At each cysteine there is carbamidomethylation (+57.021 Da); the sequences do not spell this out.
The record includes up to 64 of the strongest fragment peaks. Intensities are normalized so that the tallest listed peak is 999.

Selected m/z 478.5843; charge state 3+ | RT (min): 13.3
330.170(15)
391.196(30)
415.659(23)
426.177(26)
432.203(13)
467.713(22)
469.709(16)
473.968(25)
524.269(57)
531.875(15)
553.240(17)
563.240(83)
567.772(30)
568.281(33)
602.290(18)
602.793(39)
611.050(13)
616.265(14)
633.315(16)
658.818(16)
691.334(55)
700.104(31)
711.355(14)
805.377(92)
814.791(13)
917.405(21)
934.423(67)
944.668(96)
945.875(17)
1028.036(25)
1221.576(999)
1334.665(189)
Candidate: VISSIENKGDSER
Confidence: 0.99
Chemical formula: C58H100N18O24
Calculated mass: 1432.7158 Da
Error: +10.6 ppm
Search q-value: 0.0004
Protein: 14-3-3 domain-containing protein (Poli38472_014703, A0A8K1CKE9)
Fragment assignments:
1221.576 y(11)+
1334.665 y(12)+
805.377 y(7)+
563.240 y(5)+
934.423 y(8)+
691.334 y(6)+
567.772 y(10)++
391.196 y(3)+
467.713 y(8)++
917.405 y(8)-NH3+
602.290 y(11)-H2O++
658.818 y(12)-H2O++

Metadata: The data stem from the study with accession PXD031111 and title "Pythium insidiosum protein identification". Species sampled: Pythium sp. PV So7. Peptides were generated by digestion with trypsin. For these measurements the instrument was Bruker Daltonics micrOTOF series.